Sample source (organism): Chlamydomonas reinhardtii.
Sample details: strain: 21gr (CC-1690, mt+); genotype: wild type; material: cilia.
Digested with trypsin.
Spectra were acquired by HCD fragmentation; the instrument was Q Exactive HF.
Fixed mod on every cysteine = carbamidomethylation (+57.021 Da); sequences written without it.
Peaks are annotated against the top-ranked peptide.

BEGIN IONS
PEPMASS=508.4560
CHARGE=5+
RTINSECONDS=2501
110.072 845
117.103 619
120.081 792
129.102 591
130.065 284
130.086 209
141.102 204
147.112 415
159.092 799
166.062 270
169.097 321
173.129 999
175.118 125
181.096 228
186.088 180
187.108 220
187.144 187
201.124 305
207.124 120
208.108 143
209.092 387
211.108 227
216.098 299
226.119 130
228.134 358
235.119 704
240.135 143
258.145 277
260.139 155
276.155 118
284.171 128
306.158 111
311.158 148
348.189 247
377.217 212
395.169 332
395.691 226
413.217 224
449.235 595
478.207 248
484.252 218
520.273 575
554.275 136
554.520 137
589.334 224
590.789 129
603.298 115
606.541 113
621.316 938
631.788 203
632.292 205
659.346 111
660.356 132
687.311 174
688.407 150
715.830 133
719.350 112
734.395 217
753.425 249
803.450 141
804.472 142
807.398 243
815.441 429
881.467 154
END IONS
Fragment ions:
y1 +K 147.112
y2 +E 276.155
y3 +H 413.217
y4 +A 484.252
y5 +H 621.316
y5++ 311.158
y6 +L 734.395
y7 +F 881.467
b2 +VQ 228.134
y1-H2O 129.102
y1-NH3 130.086
y2-H2O 258.145
y5-H2O 603.298
b2-NH3 211.108
GPA internal 226.119
PHA internal 306.158
imm(H) 110.072
imm(F) 120.081
First choice: VQPHATMGRPDGANGPAFLHAHEK - 90%
Mods: none; Chemical formula: C110H168N36O32S; Calculated mass: 2537.2346 Da; Explained intensity: 33%; Organism: Chlamydomonas reinhardtii; Observed mass: 2537.244 Da; Order not fixed by the main ion series: V1-Q2, P3-A17